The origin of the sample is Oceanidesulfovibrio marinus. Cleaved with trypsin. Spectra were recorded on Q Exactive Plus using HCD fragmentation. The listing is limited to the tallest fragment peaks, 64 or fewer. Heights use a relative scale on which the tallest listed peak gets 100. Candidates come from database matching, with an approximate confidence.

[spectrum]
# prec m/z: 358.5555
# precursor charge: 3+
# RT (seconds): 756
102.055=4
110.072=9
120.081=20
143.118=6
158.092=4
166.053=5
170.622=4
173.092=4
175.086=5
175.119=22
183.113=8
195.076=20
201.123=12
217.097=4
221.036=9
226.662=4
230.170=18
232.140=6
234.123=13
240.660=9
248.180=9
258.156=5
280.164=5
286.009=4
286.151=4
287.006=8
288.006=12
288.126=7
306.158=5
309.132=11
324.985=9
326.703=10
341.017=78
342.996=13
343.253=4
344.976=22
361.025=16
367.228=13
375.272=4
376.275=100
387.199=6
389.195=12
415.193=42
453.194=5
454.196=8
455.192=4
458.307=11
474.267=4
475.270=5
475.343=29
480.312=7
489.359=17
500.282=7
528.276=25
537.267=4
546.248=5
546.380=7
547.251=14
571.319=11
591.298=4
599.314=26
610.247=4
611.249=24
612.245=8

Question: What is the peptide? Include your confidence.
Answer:
* REEIAVK(tmt) 95%

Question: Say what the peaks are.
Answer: 102.055 -> imm E, 230.170 -> whole tag, 258.156 -> a2, 286.151 -> b2, 376.275 -> y1, 387.199 -> a3, 415.193 -> b3, 475.343 -> y2, 500.282 -> a4, 528.276 -> b4, 546.380 -> y3, 571.319 -> a5, 599.314 -> b5

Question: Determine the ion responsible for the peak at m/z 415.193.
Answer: That's b3 at m/z 415.193, in other words the first 3 residues (REE), charge 1+.